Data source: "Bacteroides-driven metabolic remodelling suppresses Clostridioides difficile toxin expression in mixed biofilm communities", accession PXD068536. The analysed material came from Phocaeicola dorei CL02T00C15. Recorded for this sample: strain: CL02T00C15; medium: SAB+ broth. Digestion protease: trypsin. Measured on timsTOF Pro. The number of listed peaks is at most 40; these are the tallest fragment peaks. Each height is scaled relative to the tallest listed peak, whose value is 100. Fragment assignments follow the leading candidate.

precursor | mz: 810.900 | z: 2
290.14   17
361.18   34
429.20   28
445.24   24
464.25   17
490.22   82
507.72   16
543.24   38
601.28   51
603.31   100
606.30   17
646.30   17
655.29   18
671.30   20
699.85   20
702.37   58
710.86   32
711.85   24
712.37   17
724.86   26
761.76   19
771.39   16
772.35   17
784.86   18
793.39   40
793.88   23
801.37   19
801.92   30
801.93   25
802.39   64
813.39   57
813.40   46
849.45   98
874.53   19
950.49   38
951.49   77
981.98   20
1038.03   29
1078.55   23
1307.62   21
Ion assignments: 290.14 [y2] | 361.18 [y3] | 429.20 [b4] | 490.22 [y4] | 543.24 [b5] | 603.31 [y5] | 671.30 [b6] | 702.37 [y6] | 710.86 [y12++] | 772.35 [b7] | 802.39 [p-NH3++] | 849.45 [y7] | 950.49 [y8] | 1078.55 [y9] | 1307.62 [y11]
Proposed sequence: EAIDNQTFVLEADR (confident)
Modifications: none
Molecular formula: C69H109N19O26
Calculated mass: 1619.7791 Da
Explained intensity: 49%